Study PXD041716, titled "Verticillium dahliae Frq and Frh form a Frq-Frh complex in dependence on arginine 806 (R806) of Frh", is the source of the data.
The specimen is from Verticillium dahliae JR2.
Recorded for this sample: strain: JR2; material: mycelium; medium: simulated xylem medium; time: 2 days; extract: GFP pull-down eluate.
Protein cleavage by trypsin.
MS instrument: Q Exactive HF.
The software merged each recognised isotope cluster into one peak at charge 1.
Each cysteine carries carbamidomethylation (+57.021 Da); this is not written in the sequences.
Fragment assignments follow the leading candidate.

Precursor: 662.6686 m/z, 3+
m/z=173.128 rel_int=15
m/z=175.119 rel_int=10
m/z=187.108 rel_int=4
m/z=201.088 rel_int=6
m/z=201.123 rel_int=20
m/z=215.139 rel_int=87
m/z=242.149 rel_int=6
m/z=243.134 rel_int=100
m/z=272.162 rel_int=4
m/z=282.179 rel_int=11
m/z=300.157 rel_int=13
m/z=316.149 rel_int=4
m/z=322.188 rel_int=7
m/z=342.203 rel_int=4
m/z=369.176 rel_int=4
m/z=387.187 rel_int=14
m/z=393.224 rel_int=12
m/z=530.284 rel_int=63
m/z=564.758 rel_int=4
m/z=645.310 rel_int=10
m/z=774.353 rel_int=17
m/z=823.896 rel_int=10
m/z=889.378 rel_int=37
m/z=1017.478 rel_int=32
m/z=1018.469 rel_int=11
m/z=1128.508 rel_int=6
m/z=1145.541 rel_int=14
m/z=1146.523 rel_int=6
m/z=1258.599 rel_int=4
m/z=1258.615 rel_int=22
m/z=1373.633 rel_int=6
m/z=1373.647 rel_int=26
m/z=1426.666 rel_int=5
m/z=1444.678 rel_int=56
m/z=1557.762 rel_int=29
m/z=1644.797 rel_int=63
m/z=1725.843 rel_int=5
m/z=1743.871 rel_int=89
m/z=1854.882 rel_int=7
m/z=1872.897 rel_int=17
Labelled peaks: 175.119 = y1 +R, 322.188 = y2 +F, 393.224 = y3 +A, 530.284 = y4 +H, 645.310 = y5 +D, 774.353 = y6 +E, 889.378 = y7 +D, 1017.478 = y8 +K, 1145.541 = y9 +Q, 1258.615 = y10 +L, 1373.647 = y11 +D, 1444.678 = y12 +A, 1557.762 = y13 +L, 1644.797 = y14 +S, 1743.871 = y15 +V, 1872.897 = y16 +E, 243.134 = b2 +LE, 342.203 = b3 +V, 1128.508 = y9-NH3, 564.758 = y9-NH3(2+), 1426.666 = y12-H2O, 1725.843 = y15-H2O, 1854.882 = y16-H2O, 823.896 = b15-H2O(2+), 215.139 = a2, 173.128 = internal SL-CO, 187.108 = internal VS, 201.123 = internal SL, 242.149 = internal LQ, 272.162 = internal SLA, 300.157 = internal LAD, 316.149 = internal EVS, 387.187 = internal SLAD
Proposed peptides:
1. LEVSLADLQKDEDHAFR (prob. 99%)
Mods: none
Molecular formula: C86H136N24O30
Error: -0.7 ppm
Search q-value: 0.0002
Source protein: Small ribosomal subunit protein eS1 (RPS1, A0A2J8EEL9)
Protein's organism: Verticillium dahliae
Neutral mass: 1984.984 Da
Order not shown by the fragments: none